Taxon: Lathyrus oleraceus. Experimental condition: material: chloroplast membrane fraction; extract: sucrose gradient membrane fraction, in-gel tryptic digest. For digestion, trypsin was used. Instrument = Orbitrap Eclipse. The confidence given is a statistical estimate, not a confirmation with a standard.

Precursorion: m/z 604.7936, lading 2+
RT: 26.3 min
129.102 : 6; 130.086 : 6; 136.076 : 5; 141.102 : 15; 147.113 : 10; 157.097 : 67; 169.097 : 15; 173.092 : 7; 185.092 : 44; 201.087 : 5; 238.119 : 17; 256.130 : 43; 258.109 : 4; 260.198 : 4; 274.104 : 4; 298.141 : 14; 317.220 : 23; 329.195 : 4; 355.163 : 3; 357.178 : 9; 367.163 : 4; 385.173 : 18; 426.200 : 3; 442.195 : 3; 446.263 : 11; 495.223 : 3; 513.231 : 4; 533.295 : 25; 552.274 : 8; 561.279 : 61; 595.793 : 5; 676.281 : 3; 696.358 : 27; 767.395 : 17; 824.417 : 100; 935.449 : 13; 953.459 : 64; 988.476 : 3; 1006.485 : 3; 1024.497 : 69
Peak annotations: 147.11: y1 +K; 260.20: y2 +L; 317.22: y3 +G; 446.26: y4 +E; 533.30: y5 +S; 696.36: y6 +Y; 767.40: y7 +A; 824.42: y8 +G; 953.46: y9 +E; 1024.50: y10 +A; 561.28: y11^2 +P; 185.09: b2 +SP; 256.13: b3 +A; 385.17: b4 +E; 442.20: b5 +G; 513.23: b6 +A; 129.10: y1-H2O; 130.09: y1-NH3; 935.45: y9-H2O; 1006.49: y10-H2O; 552.27: y11-H2O^2; 238.12: b3-H2O; 367.16: b4-H2O; 495.22: b6-H2O; 157.10: a2; 357.18: a4; 595.79: precursor-H2O^2; 141.10: internal PA-CO; 169.10: internal PA; 173.09: internal AE-CO; 201.09: internal AE; 258.11: internal AEG; 274.10: internal SEG; 298.14: internal PAE; 355.16: internal PAEG; 426.20: internal PAEGA; 136.08: immonium Y
Candidate: SPAEGAYSEGLK 99%
Modified residues: none
Chemical formula: C52H81N13O20
Calculated mass: 1207.5721 Da
Precursor mass error: +0.5 ppm
Backbone bonds with an ion: 11 of 11
Protein match: Rieske domain-containing protein (KIW84_025467, A0A9D5BDL3)
Position in protein: 112-123
Species: Pisum sativum
Stretches of unproven order: none